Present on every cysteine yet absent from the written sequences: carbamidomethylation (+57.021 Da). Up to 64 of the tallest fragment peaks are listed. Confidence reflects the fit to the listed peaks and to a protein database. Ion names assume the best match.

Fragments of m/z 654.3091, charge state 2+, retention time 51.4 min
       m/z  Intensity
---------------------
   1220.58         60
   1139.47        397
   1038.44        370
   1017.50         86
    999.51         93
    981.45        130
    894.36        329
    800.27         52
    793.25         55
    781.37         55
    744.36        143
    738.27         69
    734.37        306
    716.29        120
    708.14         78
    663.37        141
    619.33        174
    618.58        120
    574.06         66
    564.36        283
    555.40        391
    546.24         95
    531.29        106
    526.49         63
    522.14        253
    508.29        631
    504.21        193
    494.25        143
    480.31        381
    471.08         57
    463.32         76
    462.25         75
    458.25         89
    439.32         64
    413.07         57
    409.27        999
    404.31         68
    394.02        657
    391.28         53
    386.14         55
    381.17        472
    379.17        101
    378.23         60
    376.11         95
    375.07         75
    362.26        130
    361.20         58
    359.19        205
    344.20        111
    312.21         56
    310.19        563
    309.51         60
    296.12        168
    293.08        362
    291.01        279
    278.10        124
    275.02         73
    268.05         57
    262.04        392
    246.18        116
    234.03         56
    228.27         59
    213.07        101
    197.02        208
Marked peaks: y3 (291.01); y4 (404.31); y5 (564.36); y6 (663.37); y7 (734.37); y8 (894.36); y9 (981.45); y10 (1038.44); y11 (1139.47); b6 (574.06); b8 (744.36); b10 (1017.50); b10-H2O (999.51); y5-H2O or a6 (546.24); a8 or y7-H2O (716.29)
Suggested sequence: APTGSCAVCISGK
Est. probability: 0.99
Calculated mass: 1306.6010 Da | Explained intensity: 25% | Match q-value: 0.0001 | Neutral mass: 1306.604 Da | Residues whose order the peaks leave open: A1-P2, S11-K13

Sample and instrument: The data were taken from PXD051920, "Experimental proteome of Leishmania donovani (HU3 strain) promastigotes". Sampled organism(s): Leishmania donovani. Experimental condition: strain: HU3; material: promastigote cells; time: mid-logarithmic growth phase; medium: RPMI with 10% fetal bovine serum and hemin. Cleaved with trypsin. Acquisition was done on LTQ Orbitrap Velos. MS2 resolution: low (0.5 m/z tolerance).